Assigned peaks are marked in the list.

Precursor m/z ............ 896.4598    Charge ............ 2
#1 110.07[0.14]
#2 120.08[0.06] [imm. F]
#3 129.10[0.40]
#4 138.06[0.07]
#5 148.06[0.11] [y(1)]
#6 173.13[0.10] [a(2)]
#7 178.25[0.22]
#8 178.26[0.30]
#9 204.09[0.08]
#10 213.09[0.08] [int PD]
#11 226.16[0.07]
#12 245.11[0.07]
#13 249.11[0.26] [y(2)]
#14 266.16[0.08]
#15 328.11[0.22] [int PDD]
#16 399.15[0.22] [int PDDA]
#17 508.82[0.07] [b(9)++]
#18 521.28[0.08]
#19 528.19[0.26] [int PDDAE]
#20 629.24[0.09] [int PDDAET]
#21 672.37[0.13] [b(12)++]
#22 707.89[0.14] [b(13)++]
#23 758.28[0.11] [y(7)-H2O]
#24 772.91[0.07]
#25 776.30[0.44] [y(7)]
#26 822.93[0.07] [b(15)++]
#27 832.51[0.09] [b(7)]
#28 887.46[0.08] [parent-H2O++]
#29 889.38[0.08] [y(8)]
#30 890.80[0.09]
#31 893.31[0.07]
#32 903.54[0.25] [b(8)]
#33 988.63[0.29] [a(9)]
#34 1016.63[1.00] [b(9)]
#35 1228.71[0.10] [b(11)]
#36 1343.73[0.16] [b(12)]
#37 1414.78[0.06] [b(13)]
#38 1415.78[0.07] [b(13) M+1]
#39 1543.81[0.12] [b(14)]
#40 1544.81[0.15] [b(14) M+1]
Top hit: SLKRVTFALPDDAETE [99%]
Modifications: none | Chemical formula: C78H126N20O28 | Precursor mass error: +0.0 ppm | Matched intensity: 73% | Bonds covered: 8 of 15 | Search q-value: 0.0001 | Protein: U3 small nucleolar ribonucleoprotein protein MPP10 (MPHOSPH10, O00566) | Protein positions: 327-342 | Taxon: Homo sapiens

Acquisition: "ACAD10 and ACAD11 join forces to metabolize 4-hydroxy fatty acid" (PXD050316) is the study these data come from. The sample comes from Homo sapiens. Experimental condition: material: cell lysate affinity pull-down; extract: anti-HA pull-down. Digestion was done with Glu-C. Recorded with HCD fragmentation (instrument: Orbitrap Fusion Lumos).